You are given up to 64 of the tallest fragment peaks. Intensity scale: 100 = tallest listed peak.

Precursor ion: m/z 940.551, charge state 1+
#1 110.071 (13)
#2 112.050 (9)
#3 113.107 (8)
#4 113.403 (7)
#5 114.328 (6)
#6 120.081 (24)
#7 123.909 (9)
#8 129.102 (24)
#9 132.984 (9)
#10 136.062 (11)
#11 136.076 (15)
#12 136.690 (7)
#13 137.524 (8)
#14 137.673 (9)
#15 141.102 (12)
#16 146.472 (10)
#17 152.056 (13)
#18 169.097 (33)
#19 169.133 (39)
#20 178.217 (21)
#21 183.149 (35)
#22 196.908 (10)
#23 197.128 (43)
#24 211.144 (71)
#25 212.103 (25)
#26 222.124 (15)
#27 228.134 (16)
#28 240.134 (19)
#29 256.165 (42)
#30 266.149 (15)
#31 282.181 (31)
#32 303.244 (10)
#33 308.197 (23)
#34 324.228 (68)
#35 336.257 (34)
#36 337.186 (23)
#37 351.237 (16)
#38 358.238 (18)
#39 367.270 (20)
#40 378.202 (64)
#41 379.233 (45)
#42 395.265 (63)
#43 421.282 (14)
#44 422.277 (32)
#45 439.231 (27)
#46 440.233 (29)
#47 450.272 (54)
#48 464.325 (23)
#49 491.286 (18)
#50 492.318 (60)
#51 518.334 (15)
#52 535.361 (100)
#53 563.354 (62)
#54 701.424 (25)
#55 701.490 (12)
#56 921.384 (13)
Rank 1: APAPLLPVY
Reliability: 99%
Calculated monoisotopic mass: 939.5430 Da; Explained intensity: 51%; Cleavages seen: 5 of 8; From protein: Glutathione hydrolase 7 (GGT7, Q9UJ14); Protein's organism: Homo sapiens; Precursor neutral mass: 939.544 Da
Fragment assignments: a6 535.361 | internal PLL 324.228 | y3 378.202 | internal APLL 395.265 | b6 563.354 | internal PAPLL 492.318 | b5 450.272 | internal PAPL 379.233 | b2 169.097 | a5 422.277 | internal APL 282.181 | y6 701.424 | b4 337.186 | b3 240.134 | y4 491.286 | internal PAP 266.149 | Y immonium 136.076 | internal PLLP 421.282 | a2 141.102

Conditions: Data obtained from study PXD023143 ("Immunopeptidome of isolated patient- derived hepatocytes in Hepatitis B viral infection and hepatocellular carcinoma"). The biological material was derived from Homo sapiens. Sample conditions: extract: HLA-I bound peptides (immunoprecipitation). Was there a digestion step? No, the peptides were measured without protease treatment. Mass spectrometer Orbitrap Fusion Lumos, fragmentation HCD.